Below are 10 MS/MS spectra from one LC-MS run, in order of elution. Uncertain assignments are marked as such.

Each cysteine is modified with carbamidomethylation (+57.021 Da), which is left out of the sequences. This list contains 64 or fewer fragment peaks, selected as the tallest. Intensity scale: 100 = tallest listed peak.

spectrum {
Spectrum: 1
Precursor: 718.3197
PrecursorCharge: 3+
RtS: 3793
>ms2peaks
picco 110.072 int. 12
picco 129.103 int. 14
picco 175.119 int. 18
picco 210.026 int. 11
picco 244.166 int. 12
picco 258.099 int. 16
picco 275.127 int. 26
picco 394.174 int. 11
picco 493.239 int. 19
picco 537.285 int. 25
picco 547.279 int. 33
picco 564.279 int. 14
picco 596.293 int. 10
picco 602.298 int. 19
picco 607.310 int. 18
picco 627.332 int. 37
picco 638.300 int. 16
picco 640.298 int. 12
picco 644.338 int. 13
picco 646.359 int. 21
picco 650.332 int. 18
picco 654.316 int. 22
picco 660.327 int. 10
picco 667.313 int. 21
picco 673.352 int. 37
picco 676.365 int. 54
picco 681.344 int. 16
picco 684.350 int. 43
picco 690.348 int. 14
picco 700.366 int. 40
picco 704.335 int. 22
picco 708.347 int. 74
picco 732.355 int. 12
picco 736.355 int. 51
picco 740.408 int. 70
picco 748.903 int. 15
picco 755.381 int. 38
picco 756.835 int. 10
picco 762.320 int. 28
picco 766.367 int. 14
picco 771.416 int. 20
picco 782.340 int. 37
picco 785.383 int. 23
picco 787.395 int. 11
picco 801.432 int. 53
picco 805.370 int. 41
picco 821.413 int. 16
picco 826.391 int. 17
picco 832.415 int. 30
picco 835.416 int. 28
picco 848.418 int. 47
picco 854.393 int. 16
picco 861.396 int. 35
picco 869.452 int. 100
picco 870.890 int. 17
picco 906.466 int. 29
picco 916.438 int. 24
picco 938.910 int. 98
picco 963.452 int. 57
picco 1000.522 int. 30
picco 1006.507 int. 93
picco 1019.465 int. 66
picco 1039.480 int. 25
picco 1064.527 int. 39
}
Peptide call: HHHEVGCCQHELGFTFR selected as M+2 (85%); or HHHEVGCCQ(deam)HELGFTFR selected as M+1 (5%)
Modifications: only the fixed ones
Residues the ladder does not order: H3-V5, G6-Q9, G13-F16
Fragment matches, taking the likeliest candidate:
ion	m/z
Imm-H	110.072
y1	175.119
b2	275.127
b3-H2O	394.174
y5	627.332
b5	640.298
y6	740.408
y14-H2O²⁺	861.396
y7	869.452
y15²⁺	938.910
y8	1006.507

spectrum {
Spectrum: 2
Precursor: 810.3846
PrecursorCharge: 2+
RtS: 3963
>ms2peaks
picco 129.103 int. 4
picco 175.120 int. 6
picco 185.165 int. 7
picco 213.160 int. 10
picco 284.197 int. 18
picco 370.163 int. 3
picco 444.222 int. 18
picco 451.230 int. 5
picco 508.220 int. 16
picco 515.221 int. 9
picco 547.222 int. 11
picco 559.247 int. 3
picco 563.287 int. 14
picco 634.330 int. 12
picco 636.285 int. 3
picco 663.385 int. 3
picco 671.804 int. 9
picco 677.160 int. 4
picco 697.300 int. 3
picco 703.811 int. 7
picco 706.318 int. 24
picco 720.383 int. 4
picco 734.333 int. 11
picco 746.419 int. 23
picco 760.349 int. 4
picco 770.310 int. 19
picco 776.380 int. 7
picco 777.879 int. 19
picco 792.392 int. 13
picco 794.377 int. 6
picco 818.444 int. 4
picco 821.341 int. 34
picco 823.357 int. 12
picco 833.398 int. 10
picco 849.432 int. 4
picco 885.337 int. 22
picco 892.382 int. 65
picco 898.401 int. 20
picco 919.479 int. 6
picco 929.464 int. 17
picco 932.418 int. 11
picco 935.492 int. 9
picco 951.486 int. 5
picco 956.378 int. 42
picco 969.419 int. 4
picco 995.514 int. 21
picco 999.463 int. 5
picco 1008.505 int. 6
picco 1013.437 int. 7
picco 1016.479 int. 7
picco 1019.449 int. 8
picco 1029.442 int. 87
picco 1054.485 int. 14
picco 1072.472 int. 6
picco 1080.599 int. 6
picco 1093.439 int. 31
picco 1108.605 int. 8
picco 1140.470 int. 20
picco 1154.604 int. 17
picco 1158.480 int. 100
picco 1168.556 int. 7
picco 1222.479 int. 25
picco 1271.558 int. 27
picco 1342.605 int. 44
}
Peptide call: VIAIEHADFDGM(ox)ER selected as M+1 (99%)
Modifications: oxidation on M12
Residues the ladder does not order: F9-D10, M12-E13
Fragment matches:
ion	m/z
y1	175.120
a2	185.165
b2	213.160
b3	284.197
y4-CH4SO	444.222
internal AIEH	451.230
y4	508.220
y9-CH4SO²⁺	515.221
y9²⁺	547.222
y5-CH4SO	559.247
b6	663.385
y12-CH4SO²⁺	671.804
y12²⁺	703.811
y6-CH4SO	706.318
y13²⁺	760.349
y6	770.310
parent-CH4SO²⁺	777.879
y7-CH4SO	821.341
y7	885.337
y8-CH4SO	892.382
y8	956.378
y9-CH4SO	1029.442
y9	1093.439
y10-CH4SO	1158.480
b11	1168.556
y10	1222.479
y12-CH4SO	1342.605

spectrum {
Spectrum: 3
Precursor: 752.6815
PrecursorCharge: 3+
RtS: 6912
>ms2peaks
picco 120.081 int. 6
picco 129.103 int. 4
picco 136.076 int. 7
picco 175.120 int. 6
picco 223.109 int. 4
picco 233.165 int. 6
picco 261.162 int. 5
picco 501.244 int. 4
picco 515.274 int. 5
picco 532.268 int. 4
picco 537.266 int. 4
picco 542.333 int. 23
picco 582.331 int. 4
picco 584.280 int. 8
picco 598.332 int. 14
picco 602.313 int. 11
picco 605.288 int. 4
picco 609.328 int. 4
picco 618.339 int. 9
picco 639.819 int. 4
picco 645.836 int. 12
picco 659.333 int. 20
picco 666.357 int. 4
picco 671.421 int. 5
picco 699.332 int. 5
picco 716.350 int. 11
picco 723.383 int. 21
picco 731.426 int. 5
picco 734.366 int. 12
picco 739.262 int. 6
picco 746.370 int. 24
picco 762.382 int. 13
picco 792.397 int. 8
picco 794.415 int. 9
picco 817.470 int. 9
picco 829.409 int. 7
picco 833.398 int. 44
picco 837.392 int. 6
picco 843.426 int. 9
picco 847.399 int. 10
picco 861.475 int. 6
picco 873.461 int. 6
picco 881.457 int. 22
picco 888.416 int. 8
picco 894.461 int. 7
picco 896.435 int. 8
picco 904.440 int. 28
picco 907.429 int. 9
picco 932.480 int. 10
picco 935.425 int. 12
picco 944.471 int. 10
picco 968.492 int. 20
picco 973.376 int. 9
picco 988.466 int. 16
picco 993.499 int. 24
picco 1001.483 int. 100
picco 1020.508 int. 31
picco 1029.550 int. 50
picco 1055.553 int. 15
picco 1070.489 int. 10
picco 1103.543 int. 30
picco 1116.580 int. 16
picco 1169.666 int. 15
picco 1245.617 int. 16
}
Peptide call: VFFEPSSASACAPASSGPLCGR selected as M+1 (90%)
Modifications: only the fixed ones
Residues the ladder does not order: V1-A12, P18-G21
Fragment matches:
ion	m/z
Imm-F	120.081
y1	175.120
y10²⁺	501.244
y5	602.313
y6	659.333
y7	746.370
y8	833.398
b8-H2O	847.399
y9	904.440
y10	1001.483

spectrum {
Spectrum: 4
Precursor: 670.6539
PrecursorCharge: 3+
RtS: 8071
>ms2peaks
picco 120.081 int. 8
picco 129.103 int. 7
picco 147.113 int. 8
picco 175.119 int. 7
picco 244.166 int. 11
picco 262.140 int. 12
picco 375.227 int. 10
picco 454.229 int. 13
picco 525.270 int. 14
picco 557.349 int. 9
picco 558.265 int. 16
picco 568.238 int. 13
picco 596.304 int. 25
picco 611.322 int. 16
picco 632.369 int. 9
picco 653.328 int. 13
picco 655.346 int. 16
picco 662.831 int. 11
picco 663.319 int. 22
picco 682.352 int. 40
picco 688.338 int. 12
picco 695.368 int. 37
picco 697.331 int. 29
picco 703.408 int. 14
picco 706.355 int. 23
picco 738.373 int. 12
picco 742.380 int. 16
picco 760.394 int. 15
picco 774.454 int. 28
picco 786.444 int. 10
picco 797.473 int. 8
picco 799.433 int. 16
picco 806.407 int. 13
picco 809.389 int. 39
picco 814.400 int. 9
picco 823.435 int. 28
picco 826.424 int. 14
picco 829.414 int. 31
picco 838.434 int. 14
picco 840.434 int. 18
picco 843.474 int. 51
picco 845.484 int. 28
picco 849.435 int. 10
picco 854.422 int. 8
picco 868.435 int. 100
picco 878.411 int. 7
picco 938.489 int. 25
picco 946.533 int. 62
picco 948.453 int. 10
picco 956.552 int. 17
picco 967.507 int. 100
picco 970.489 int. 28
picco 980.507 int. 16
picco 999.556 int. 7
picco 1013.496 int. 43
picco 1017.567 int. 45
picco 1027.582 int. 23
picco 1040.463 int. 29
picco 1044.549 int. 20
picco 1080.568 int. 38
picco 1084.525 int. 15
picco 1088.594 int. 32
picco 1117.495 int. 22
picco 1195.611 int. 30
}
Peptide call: LHN(deam)DSIQCAFQVAAYGSK (90%)
Modifications: deamidation on N3
Precursor mass error: +4.3 ppm
Residues the ladder does not order: L1-S5, I6-Q7, C8-A9, Y15-S17
Fragment matches:
ion	m/z
Imm-F	120.081
y1-H2O	129.103
y1	147.113
y4	454.229
y5	525.270
b5	568.238
y6	596.304
b6-H2O	663.319
y7	695.368
y8-NH3	806.407
b7	809.389
y8	823.435
y9	970.489
b9	1040.463

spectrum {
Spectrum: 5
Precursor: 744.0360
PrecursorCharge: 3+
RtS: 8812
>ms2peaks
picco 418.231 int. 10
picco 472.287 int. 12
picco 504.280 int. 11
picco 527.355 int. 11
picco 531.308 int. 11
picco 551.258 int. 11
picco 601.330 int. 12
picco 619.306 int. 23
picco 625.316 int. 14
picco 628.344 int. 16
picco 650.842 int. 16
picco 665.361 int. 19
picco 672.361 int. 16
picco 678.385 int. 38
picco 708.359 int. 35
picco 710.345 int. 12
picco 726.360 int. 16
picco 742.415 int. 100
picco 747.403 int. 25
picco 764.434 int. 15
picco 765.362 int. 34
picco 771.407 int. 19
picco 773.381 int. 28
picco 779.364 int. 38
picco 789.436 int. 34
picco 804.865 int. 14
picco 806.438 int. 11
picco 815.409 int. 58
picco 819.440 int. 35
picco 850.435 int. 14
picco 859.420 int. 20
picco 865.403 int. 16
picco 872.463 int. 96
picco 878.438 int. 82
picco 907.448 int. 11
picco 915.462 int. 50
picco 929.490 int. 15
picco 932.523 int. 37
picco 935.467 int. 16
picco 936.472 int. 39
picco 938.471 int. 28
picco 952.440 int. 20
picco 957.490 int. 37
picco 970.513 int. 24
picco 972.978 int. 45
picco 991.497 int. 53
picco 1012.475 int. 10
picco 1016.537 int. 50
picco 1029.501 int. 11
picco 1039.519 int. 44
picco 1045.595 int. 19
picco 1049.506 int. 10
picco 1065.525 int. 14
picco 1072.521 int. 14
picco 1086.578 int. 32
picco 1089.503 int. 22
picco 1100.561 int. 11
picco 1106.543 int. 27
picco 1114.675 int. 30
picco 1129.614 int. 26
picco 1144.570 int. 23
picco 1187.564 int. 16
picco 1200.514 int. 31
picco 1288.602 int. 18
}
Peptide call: GNLDSLVDDRPICSELQAAR selected as M+1 (65%); or GN(deam)LDSLVDDRPICSELQAAR (25%)
Fragment matches, taking the likeliest candidate:
ion	m/z
y11²⁺	650.842
y12²⁺	708.359
y14²⁺	815.409
y16²⁺	915.462
y17²⁺	972.978
y18²⁺	1029.501
y10	1144.570

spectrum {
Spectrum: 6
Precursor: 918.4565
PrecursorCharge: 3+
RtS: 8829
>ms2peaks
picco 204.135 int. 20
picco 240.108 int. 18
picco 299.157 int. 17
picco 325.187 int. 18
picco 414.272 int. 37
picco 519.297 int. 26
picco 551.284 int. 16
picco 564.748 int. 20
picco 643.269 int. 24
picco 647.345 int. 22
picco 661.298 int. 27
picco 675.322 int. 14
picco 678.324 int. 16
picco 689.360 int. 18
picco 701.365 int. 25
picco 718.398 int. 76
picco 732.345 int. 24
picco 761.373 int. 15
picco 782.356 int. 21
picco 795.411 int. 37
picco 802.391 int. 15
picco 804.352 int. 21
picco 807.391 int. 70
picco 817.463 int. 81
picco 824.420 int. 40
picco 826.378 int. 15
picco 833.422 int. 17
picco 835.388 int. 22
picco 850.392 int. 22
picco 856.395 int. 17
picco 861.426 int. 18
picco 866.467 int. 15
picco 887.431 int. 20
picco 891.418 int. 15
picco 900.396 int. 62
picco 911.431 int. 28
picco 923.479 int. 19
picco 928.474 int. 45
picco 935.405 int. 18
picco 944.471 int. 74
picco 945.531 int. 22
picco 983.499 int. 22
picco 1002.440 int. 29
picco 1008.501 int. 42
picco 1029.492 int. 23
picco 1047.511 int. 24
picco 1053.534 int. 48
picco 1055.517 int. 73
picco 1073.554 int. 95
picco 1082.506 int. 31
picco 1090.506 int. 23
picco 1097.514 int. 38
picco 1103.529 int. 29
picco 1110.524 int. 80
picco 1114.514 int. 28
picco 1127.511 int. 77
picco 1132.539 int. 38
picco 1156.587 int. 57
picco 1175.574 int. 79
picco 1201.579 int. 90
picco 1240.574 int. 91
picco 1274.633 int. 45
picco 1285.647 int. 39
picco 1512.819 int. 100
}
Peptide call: AGGYLVDNASALSLSSAGATQEQM(ox)PLGK selected as M+1 (60%)
Fragment matches:
ion	m/z
y2	204.135
y4	414.272
y6	689.360
y16-NH3²⁺	802.391
b11-NH3	1002.440
y9-H2O	1029.492
y9	1047.511
y11	1175.574
b13-H2O	1201.579

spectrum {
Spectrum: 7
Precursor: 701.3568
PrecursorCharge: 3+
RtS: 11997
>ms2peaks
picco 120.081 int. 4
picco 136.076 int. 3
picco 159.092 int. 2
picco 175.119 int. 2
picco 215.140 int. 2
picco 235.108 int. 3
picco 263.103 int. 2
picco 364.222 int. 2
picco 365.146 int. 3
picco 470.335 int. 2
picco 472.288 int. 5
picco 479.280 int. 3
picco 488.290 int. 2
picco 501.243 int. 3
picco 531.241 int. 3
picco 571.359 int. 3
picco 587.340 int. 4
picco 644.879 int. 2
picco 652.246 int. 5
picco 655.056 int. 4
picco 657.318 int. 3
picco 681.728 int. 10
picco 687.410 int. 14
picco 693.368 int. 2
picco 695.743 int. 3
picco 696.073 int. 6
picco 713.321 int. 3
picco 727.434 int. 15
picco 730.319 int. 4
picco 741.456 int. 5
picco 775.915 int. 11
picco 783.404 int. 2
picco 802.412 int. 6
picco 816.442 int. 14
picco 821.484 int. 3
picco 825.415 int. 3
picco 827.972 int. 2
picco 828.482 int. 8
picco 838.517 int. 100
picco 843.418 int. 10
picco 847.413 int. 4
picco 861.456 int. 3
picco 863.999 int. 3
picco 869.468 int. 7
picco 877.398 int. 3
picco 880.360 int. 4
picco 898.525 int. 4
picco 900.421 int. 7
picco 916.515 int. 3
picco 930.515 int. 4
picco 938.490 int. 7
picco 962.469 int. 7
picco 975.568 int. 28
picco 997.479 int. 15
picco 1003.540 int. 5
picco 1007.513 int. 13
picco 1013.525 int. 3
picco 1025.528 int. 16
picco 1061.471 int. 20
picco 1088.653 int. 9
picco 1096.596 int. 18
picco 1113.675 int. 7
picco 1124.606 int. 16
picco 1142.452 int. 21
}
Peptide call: NSYWFDAELHPAVVPISR selected as M+1 (99%)
Modifications: none
Residues the ladder does not order: N1-Y3, F5-D6, A7-E8, A12-V13, P15-S17
Fragment matches:
ion	m/z
Imm-F	120.081
Imm-Y	136.076
Imm-W	159.092
y1	175.119
b3	365.146
y4	472.288
y9-H2O²⁺	479.280
y9²⁺	488.290
y5	571.359
y12²⁺	644.879
y13-H2O²⁺	693.368
y7	741.456
y14²⁺	775.915
y8-NH3	821.484
y8	838.517
y9	975.568
y10	1088.653

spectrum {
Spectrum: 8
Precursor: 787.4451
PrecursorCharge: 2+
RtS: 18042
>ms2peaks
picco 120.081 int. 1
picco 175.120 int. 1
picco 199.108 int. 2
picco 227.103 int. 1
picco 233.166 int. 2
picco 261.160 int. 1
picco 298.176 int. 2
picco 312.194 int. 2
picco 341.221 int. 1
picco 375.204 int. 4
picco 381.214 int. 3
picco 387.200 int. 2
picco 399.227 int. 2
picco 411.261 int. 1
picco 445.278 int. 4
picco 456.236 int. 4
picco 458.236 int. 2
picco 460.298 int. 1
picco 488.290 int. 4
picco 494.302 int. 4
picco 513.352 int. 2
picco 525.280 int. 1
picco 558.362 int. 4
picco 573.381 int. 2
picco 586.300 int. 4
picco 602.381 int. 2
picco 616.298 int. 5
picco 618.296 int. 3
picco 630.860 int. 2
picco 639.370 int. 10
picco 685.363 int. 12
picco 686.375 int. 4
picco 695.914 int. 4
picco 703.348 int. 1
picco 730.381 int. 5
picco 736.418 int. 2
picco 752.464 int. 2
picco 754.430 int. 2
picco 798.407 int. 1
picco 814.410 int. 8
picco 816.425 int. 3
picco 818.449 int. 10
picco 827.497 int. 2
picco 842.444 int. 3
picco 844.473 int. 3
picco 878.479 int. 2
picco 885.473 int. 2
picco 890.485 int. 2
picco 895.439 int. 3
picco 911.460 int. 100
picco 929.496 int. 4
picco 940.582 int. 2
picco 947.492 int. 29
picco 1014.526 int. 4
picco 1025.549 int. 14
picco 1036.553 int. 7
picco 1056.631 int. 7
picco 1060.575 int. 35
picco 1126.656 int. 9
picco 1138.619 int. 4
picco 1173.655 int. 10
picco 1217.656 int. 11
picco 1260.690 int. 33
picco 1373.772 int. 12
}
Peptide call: TPLSLLEMEIAQVK selected as M+2 (99%)
Modifications: none
Residues the ladder does not order: T1-P2, A11-K14
Fragment matches:
ion	m/z
b2	199.108
internal PLS	298.176
b3	312.194
b4-H2O	381.214
b4	399.227
internal PLSL	411.261
y4	445.278
b5-H2O	494.302
y5	558.362
b7-H2O	736.418
b7	754.430
y7	818.449
b8	885.473
y8	947.492
b9	1014.526
y9	1060.575
y10	1173.655
y11	1260.690
y12	1373.772

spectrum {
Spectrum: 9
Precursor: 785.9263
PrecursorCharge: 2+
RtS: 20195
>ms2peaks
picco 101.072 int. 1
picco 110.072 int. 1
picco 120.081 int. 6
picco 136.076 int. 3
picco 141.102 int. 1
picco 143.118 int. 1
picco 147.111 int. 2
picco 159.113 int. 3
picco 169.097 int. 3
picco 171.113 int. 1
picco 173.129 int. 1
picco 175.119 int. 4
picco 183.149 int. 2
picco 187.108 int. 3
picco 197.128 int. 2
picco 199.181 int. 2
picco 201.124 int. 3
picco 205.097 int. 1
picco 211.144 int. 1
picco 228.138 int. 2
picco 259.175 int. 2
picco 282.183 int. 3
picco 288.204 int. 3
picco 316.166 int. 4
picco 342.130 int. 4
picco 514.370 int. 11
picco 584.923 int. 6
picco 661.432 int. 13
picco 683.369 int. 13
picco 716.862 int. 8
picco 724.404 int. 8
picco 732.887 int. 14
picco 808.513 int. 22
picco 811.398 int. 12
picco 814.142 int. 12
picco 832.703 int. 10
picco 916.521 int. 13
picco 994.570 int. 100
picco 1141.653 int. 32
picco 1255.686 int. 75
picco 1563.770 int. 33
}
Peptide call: SVQNFGEFFLLLR selected as M+1 (98%)
Modifications: none
Residues the ladder does not order: S1-V2, G6-E7
Fragment matches:
ion	m/z
Imm-Q	101.072
Imm-F	120.081
a2	159.113
b2-H2O	169.097
y1	175.119
b2	187.108
internal FG	205.097
y2	288.204
y4	514.370
y5	661.432
y11-H2O²⁺	683.369
y6	808.513
y8	994.570
y9	1141.653
y10	1255.686

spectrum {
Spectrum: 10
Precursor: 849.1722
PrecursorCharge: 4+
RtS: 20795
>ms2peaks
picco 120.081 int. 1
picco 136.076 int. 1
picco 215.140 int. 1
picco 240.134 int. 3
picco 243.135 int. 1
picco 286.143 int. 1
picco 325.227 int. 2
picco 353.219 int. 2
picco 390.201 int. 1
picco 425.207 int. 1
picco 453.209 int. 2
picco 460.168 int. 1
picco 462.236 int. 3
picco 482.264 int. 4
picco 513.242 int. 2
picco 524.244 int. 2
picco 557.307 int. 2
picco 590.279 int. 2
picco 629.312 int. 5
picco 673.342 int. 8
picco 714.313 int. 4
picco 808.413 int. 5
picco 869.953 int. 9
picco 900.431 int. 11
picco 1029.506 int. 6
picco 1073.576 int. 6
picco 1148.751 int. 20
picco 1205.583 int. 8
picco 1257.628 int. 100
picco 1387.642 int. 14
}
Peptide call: TTYSLQCLGLLGESMPAAIEPLFSVHDESAR selected as M+1 (60%)
Fragment matches:
ion	m/z
Imm-F	120.081
Imm-Y	136.076
internal IE-CO	215.140
internal PAA	240.134
internal IE	243.135
internal PAAI	353.219
y4	462.236
internal PAAIE	482.264
y9²⁺	524.244
y11²⁺	629.312
y6	714.313
y16²⁺	869.953
y8	900.431
y11	1257.628

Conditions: The study's record names Homo sapiens and Toxoplasma gondii RH. Recorded for this sample: strain: RH AP2XII-1 mAID / AP2XI-2 mAID; material: infected human foreskin fibroblast cells; genotype: AP2XII-1 and AP2XI-2 conditional double knockdown (auxin-inducible degron); treatment: indole-3-acetic acid (AP2 depletion); time: 48 h; medium: DMEM with 10% fetal bovine serum. The peptides come from proteins digested with trypsin. The mass spectrometer used for acquisition was Q Exactive HF.